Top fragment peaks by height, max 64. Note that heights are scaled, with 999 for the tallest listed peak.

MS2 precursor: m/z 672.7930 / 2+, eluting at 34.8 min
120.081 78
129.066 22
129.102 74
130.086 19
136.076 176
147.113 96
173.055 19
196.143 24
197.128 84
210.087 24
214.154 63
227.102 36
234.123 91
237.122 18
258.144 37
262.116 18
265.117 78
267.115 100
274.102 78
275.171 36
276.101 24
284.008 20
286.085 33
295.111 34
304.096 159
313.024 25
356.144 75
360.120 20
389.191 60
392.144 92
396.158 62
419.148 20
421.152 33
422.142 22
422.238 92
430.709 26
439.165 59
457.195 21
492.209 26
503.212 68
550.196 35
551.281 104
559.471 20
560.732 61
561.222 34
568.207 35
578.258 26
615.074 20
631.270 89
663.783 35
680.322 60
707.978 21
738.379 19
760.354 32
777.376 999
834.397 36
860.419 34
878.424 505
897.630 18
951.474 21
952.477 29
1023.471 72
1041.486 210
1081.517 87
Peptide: GDMYTPEEFQK [99%]
Chemical formula: C59H85N13O21S; Calculated monoisotopic mass: 1343.5704 Da; Precursor mass error: +0.8 ppm; Taxon: Homo sapiens; Residues the ladder does not order: G1-D2
Peak annotations:
- y_6, 777.376
- y_7, 878.424
- y_8, 1041.486
- immonium Y, 136.076
- b_3, 304.096
- y_4, 551.281
- int MY-28, 267.115
- y_1, 147.113
- y_3, 422.238
- int PEEFQ, 631.270
- immonium F, 120.081
- int YT, 265.117
- int PEE, 356.144
- y_1-18, 129.102
- y_8-18, 1023.471
- int PEEF, 503.212
- int MYT, 396.158
- y_5, 680.322
- y_6^2+, 389.191
- y_2-17, 258.144
- int PE, 227.102
- y_2, 275.171
- b_5, 568.207
- b_5-18, 550.196
- p-18^2+, 663.783
- int MY, 295.111
- y_7-18, 860.419
- b_3-18, 286.085
- y_6-17, 760.354
- y_7-18^2+, 430.709
- y_9-17^2+, 578.258
- a_3, 276.101
- int TPEE, 457.195
- y_1-17, 130.086
- b_2, 173.055
- int YT-28, 237.122

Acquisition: The sample is from Homo sapiens. The technique used to fragment the peptides was HCD.